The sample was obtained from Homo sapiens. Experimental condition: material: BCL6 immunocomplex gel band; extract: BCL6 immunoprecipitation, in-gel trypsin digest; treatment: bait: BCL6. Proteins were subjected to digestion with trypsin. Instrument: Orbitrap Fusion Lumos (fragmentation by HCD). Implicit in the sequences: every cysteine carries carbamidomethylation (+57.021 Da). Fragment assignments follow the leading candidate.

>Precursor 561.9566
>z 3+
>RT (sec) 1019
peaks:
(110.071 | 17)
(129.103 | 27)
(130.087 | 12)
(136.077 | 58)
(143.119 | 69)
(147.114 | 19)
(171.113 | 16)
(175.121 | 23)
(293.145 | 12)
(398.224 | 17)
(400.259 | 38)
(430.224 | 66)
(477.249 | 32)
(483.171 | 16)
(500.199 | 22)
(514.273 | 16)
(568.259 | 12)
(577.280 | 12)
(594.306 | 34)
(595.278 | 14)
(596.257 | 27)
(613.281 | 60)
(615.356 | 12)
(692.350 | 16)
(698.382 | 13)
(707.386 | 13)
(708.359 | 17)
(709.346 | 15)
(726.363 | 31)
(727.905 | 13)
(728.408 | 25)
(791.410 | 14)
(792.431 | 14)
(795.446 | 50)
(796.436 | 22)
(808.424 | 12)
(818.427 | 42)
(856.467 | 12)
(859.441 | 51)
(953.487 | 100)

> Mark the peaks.
* 430.224 = y(8)++
* 613.281 = b(5)
* 859.441 = y(8)
* 795.446 = y(8)-CH4SO
* 400.259 = y(4)
* 726.363 = b(6)
* 596.257 = b(5)-NH3
* 129.103 = y(1)-H2O
* 500.199 = b(4)
* 147.114 = y(1)
* 398.224 = y(8)-CH4SO++
* 110.071 = Imm-H
* 708.359 = b(6)-H2O
* 483.171 = b(4)-NH3
* 709.346 = b(6)-NH3
* 130.087 = y(1)-NH3
* 615.356 = y(6)

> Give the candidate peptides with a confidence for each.
QHSM[+15.9949]ILVPM[+15.9949]NTPGVK
Certainty: 0.98
Other possibilities: -

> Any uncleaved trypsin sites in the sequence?
No, none.

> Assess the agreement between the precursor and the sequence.
Calculated m/z 561.9567 implies an error of -0.3 ppm.

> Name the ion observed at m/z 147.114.
The peak at m/z 147.114 is the ion y(1), which here means the last residue (K), charge 1+.

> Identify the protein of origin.
Acyl-CoA dehydrogenase family member 11 (ACAD11, Q709F0), residues 566 to 580.